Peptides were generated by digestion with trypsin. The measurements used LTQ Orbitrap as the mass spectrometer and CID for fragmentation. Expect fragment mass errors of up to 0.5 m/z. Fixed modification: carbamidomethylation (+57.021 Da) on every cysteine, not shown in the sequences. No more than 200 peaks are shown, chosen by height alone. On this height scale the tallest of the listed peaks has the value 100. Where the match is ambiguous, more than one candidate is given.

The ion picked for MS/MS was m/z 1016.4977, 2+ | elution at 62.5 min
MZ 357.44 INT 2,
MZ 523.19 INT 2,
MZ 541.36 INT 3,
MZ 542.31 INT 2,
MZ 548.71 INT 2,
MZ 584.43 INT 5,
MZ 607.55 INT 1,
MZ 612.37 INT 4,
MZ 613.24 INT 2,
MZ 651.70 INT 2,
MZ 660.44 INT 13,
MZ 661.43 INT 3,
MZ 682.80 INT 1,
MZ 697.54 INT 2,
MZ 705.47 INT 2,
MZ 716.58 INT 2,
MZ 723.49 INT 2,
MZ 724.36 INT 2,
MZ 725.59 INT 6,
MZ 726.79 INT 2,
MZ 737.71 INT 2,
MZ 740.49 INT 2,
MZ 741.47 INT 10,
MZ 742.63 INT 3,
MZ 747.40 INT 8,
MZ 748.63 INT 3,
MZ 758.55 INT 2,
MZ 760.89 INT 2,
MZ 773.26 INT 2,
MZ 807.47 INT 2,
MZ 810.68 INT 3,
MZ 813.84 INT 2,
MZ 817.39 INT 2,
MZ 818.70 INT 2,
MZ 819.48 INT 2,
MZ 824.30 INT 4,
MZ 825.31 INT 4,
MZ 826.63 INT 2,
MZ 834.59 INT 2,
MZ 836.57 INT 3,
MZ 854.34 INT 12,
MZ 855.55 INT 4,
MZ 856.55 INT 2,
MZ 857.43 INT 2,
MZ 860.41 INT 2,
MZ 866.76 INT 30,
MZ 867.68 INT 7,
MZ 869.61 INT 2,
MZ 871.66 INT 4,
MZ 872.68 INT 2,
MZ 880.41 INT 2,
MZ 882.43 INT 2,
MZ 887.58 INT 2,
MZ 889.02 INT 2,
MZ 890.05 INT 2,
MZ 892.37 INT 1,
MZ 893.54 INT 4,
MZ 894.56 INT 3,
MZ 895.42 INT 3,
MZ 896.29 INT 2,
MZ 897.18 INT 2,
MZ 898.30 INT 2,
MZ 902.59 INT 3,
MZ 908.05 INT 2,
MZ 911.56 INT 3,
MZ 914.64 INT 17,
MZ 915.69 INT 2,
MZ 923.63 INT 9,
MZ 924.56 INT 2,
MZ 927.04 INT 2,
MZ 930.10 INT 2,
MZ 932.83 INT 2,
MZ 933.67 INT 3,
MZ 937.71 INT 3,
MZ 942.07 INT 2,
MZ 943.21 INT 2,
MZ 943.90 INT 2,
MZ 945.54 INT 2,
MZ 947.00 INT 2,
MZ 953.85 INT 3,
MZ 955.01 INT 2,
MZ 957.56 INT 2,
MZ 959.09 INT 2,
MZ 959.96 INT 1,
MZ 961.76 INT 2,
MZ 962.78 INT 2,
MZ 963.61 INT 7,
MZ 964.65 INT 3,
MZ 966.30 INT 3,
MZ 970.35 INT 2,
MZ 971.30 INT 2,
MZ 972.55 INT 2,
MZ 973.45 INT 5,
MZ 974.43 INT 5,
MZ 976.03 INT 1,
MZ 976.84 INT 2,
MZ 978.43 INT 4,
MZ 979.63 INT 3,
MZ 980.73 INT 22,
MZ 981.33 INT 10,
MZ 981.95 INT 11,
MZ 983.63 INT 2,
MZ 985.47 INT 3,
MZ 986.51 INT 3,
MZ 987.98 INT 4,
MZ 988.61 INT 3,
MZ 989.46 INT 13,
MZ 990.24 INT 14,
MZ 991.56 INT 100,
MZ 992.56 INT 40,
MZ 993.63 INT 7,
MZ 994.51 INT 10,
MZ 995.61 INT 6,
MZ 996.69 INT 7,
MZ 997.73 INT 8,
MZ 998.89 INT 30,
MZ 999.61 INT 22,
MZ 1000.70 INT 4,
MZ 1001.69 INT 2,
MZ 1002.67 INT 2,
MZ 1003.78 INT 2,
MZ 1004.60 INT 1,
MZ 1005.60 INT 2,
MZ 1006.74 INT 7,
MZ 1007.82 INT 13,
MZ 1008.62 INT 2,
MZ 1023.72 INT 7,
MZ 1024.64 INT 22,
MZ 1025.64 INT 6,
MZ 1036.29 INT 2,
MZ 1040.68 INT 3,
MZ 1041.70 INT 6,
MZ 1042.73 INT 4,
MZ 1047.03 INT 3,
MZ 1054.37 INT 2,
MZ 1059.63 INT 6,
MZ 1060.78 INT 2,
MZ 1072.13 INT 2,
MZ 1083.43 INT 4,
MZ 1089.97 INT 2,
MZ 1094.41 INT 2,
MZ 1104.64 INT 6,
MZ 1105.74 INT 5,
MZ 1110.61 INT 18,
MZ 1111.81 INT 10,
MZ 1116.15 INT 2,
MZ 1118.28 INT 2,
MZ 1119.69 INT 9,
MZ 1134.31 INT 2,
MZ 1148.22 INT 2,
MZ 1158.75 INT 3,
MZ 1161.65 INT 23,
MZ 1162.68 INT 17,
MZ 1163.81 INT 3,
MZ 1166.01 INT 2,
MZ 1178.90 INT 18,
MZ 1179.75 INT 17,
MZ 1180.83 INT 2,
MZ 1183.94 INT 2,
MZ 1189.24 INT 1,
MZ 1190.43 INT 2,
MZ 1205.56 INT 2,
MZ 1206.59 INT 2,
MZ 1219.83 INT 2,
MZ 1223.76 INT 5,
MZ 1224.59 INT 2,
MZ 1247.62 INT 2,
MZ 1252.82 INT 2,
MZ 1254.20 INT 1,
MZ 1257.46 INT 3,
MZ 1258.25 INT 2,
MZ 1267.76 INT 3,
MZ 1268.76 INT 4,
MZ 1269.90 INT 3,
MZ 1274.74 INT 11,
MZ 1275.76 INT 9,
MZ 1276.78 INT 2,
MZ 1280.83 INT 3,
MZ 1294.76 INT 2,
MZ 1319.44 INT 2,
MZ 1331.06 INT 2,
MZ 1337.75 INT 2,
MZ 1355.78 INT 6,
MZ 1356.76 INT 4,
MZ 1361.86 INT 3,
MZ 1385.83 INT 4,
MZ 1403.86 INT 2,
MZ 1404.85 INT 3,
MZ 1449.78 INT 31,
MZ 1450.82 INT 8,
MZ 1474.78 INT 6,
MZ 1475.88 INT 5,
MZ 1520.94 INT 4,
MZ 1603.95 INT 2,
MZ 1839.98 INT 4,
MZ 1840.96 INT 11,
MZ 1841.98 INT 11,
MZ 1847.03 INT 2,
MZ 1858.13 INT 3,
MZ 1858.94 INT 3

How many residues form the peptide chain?
Its length is 18 residues.

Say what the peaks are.
541.36: b5-NH3
612.37: b6-NH3
660.44: y5
661.43: y5 iso1
741.47: b7-NH3
742.63: b7-NH3 iso1
747.40: y6
854.34: b8-NH3
866.76: y15²⁺
911.56: b9-NH3
991.56: y8
992.56: y8 iso1
1007.82: prec-H2O²⁺
1023.72: b10-H2O
1024.64: b10-NH3
1025.64: b10-NH3 iso1
1041.70: b10
1042.73: b10 iso1
1104.64: y9
1105.74: y9 iso1
1110.61: a11
1161.65: y10
1162.68: y10 iso1
1267.76: b12-H2O
1268.76: b12-NH3
1269.90: b12-NH3 iso1
1274.74: y11
1275.76: y11 iso1
1355.78: b13-NH3
1356.76: b13-NH3 iso1
1385.83: y12-H2O
1403.86: y12
1474.78: y13
1475.88: y13 iso1
1603.95: y14
1839.98: b17-H2O
1840.96: b17-NH3
1841.98: b17-NH3 iso1

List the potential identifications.
QGDKEAELGLPFSPLCDR
Chance of being right: 99%

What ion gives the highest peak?
The signal at m/z 991.56 is annotated y8: the last 8 residues (PFSPLCDR), charge 1+.

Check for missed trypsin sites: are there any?
No cut occurred after K4, so the count is 1.